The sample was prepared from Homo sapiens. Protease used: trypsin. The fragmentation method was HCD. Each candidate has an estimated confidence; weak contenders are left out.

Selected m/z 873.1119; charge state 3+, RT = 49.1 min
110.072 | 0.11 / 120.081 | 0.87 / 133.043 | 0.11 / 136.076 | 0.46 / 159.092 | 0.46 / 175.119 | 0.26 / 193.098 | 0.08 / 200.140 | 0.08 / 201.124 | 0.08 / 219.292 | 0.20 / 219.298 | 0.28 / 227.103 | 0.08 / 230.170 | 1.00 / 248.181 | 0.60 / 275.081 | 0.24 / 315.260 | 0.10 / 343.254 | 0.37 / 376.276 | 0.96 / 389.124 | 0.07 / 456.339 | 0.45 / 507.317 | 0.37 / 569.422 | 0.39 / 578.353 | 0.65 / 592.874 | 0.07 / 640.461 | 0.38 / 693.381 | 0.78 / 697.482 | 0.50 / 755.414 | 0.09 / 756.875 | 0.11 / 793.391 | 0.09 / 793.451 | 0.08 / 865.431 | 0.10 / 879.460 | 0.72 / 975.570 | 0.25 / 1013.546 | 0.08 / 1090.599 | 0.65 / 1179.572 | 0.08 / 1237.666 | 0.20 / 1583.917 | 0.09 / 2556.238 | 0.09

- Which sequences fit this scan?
  (tmt)-LLLAGYDDFNC(cam)NIWDAMK(tmt) [almost certain, 99%]

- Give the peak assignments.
  376.276 y1 | 507.317 y2 | 578.353 y3 | 693.381 y4 | 879.460 y5 | 343.254 b1 | 456.339 b2 | 569.422 b3 | 640.461 b4 | 697.482 b5 | 975.570 b7 | 1090.599 b8 | 1237.666 b9 | 315.260 a1 | 275.081 int(NC(cam)) | 389.124 int(NC(cam)N) | 120.081 Imm-F | 133.043 Imm-C(cam) | 136.076 Imm-Y | 159.092 Imm-W | 230.170 tag ion

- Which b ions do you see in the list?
  b1, b2, b3, b4, b5, b7, b8 and b9.

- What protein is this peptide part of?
  Guanine nucleotide-binding protein G(I)/G(S)/G(T) subunit beta-2 (GNB2, P62879), residues 284 to 301.

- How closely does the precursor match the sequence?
  The deviation from the calculated m/z of 873.1113 is +0.6 ppm.

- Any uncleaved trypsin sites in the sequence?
  No site was missed.